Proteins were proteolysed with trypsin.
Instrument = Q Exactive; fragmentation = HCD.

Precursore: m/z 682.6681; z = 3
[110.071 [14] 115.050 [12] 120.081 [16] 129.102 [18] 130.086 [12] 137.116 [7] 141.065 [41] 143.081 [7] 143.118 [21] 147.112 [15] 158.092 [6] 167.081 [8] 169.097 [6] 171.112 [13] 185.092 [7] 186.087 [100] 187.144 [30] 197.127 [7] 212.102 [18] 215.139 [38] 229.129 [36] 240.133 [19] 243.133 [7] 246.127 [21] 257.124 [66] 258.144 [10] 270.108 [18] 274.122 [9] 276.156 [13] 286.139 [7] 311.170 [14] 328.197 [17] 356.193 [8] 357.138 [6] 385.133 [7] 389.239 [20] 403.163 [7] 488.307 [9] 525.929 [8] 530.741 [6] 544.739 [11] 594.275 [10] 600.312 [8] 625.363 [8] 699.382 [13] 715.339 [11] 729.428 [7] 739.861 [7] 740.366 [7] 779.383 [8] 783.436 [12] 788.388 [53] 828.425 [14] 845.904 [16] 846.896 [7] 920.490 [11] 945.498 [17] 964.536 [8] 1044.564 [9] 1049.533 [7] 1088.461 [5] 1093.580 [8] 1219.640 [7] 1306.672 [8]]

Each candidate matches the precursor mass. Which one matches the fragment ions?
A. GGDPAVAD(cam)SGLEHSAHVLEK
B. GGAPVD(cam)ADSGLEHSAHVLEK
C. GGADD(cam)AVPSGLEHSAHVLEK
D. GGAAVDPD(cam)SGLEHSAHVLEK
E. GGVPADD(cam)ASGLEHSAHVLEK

GGAAVDPD(cam)SGLEHSAHVLEK (D). Matched b and y fragment ions: 12 for A, 12 for B, 12 for C, 17 for D and 12 for E.

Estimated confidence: 90%
Peaks accounted for: 110.07 = imm H, 115.05 = b2+, 129.10 = y1-H2O+, 130.09 = y1-NH3+, 143.08 = int. AA, 143.12 = int. AV-CO, 147.11 = y1+, 158.09 = a3+, 171.11 = int. AV, 186.09 = b3+, 215.14 = int. LE-CO, 229.13 = a4+, 243.13 = int. LE, 257.12 = b4+, 258.14 = y2-H2O+, 270.11 = int. PD(cam), 276.16 = y2+, 286.14 = int. AVD, 328.20 = a5+, 356.19 = b5+, 357.14 = int. PD(cam)S, 385.13 = int. DPD(cam), 389.24 = y3+, 488.31 = y4+, 625.36 = y5+, 739.86 = y13++, 740.37 = y13++ isotope, 779.38 = y14-H2O++, 783.44 = y7+, 788.39 = y14++, 845.90 = y15++, 920.49 = y8+, 1049.53 = y9+, 1219.64 = y11+, 1306.67 = y12+